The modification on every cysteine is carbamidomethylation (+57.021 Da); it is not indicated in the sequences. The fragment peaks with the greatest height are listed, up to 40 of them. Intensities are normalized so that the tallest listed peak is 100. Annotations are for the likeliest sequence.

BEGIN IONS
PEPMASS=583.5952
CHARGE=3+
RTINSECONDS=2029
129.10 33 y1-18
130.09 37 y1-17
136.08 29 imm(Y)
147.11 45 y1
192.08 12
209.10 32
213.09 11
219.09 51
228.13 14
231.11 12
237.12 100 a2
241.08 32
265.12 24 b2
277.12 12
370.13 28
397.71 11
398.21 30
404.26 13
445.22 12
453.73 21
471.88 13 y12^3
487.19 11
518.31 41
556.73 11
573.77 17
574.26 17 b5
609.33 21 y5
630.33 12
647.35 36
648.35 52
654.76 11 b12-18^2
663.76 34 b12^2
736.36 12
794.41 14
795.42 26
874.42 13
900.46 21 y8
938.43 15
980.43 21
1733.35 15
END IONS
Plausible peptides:
1) TYAHTDCPGHADYIK - 0.90
Elemental formula: C76H109N21O25S | Error: +0.8 ppm | Share of listed intensity explained: 40% | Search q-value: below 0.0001 | Taxon: Drosophila melanogaster | Measured neutral mass: 1747.764 Da

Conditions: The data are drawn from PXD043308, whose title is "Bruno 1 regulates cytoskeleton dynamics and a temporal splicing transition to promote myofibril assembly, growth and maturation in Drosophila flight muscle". In terms of species, the sample is from Drosophila melanogaster. The sample: material: flight muscle. Digestion of the proteins employed trypsin. Instrument: Q Exactive HF; fragmentation: HCD.